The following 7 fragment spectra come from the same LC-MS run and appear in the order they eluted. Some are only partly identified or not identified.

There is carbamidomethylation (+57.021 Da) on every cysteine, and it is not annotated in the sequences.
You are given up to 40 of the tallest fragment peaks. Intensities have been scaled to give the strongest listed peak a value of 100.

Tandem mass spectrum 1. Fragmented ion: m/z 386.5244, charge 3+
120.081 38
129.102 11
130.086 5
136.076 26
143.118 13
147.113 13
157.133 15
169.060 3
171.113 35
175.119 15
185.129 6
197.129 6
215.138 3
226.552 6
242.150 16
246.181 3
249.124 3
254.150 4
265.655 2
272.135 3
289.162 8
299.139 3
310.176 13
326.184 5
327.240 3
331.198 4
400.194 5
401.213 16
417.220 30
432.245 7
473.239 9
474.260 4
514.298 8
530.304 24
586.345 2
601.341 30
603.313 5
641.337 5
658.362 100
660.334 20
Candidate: FEETHLPER (uncertain); alternatively FEETHIPER (outside chance)
Annotation for the first candidate:
175.119  y1
401.213  y3
514.298  y4
326.184  y5++
249.124  a2
120.081  imm F

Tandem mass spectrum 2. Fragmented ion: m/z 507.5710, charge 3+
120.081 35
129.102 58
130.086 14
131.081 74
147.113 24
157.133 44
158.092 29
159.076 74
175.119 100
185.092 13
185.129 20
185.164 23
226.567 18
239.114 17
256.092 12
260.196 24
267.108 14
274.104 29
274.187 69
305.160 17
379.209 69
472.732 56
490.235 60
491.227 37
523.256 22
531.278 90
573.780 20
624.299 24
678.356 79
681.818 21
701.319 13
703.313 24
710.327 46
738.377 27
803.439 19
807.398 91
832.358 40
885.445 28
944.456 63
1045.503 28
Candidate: TGDTTTHEFGAEVR (secure)
Theoretical neutral mass: 1519.6903 Da | Residues the ladder does not order: F9-E12
Annotation:
175.119  y1
274.187  y2
678.356  y6
807.398  y7
944.456  y8
472.732  y8++
1045.503  y9
523.256  y9++
573.780  y10++
624.299  y11++
681.818  y12++
710.327  y13++
159.076  b2
274.104  b3
158.092  y1-NH3
701.319  y13-H2O++
256.092  b3-H2O
131.081  a2
239.114  TH internal
267.108  HE internal
120.081  imm F

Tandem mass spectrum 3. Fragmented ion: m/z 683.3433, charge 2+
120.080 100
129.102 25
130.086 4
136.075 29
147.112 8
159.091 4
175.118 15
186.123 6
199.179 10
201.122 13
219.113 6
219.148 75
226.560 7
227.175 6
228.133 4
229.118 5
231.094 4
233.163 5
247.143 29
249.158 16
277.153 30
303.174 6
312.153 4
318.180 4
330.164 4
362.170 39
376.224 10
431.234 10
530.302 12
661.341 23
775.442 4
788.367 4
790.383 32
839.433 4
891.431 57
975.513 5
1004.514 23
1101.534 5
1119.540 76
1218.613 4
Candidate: FVDLTEMVQQR (secure)
Theoretical neutral mass: 1364.6758 Da | Residues the ladder does not order: none
Annotation:
175.118  y1
303.174  y2
431.234  y3
530.302  y4
661.341  y5
790.383  y6
891.431  y7
1004.514  y8
1119.540  y9
1218.613  y10
247.143  b2
362.170  b3
1101.534  y9-H2O
219.148  a2
201.122  DL-CO internal
228.133  VQ internal
229.118  DL internal
231.094  TE internal
312.153  DLT-H2O internal
330.164  DLT internal
120.080  imm F

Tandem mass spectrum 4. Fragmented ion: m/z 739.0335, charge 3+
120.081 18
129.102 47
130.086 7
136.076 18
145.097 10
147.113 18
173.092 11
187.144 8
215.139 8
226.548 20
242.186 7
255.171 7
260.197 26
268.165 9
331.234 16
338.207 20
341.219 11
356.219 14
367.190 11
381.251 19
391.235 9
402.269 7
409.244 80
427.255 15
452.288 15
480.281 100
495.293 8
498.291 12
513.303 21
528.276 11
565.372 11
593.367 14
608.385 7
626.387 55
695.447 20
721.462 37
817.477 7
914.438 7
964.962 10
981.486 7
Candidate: ATLTTVEEEMKEAGVEVSYK as its M+1 isotope (probable)
Theoretical neutral mass: 2213.0773 Da | Residues the ladder does not order: A1-T2, T5-K11, E12-Y19
Annotation:
147.113  y1
981.486  y9
914.438  y16++
964.962  y17++
173.092  b2
129.102  y1-H2O
130.086  y1-NH3
268.165  b3-H2O
145.097  a2
136.076  imm Y

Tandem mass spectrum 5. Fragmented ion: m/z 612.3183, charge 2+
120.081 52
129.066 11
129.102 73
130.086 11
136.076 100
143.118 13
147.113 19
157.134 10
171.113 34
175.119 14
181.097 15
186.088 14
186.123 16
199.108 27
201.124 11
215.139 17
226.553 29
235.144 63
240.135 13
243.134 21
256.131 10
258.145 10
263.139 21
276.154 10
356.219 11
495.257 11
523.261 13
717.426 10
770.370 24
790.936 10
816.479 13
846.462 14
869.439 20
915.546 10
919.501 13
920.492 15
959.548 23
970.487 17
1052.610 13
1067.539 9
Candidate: GVPTVFVSMMR (probable)
Theoretical neutral mass: 1222.6202 Da | Residues the ladder does not order: G1-V2, F6-M10
Annotation:
175.119  y1
770.370  y6
869.439  y7
970.487  y8
1067.539  y9
129.102  a2
120.081  imm F

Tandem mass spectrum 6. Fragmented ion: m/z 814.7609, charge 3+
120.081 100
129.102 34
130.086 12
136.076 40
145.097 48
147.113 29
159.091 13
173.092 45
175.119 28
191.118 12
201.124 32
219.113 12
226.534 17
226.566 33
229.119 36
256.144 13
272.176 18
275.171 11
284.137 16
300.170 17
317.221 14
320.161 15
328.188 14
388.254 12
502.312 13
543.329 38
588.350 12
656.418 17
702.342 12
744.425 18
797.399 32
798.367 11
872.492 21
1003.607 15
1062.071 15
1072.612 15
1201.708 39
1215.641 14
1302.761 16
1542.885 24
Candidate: TAFAEEGGHPIFLSIQDIQLGAK (probable)
Theoretical neutral mass: 2441.2591 Da | Residues the ladder does not order: T1-A2, A4-H9, P10-I15, D17-Q19, G21-A22
Annotation:
147.113  y1
275.171  y3
388.254  y4
744.425  y7
872.492  y8
1542.885  y14
1062.071  y20++
173.092  b2
320.161  b3
129.102  y1-H2O
130.086  y1-NH3
201.124  y2-NH3
145.097  a2
191.118  AF-CO internal
219.113  AF internal
229.119  DI internal
120.081  imm F

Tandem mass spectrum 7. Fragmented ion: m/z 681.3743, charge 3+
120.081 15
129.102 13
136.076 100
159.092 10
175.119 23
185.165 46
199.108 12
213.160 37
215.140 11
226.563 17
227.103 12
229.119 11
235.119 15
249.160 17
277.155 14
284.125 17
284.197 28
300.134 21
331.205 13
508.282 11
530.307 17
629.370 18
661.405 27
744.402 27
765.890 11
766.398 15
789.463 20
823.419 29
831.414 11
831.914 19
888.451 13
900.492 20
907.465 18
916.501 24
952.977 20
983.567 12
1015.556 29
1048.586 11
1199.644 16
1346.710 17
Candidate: IVAIPW(+15.99)FTDAGLLYYRK (uncertain)
Annotation:
983.567  y8
1199.644  y10
1346.710  y11
823.419  y13++
213.160  b2
284.197  b3
129.102  y1-H2O
765.890  y12-H2O++
185.165  a2
120.081  imm F
136.076  imm Y
159.092  imm W
766.398  y12-H2O++ 13C

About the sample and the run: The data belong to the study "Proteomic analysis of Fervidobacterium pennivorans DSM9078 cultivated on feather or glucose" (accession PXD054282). Organism: Fervidobacterium pennivorans DSM 9078. The sample: strain: DSM 9078; genome: CP003260. Digestion protease: trypsin. MS instrument: Orbitrap Exploris 480.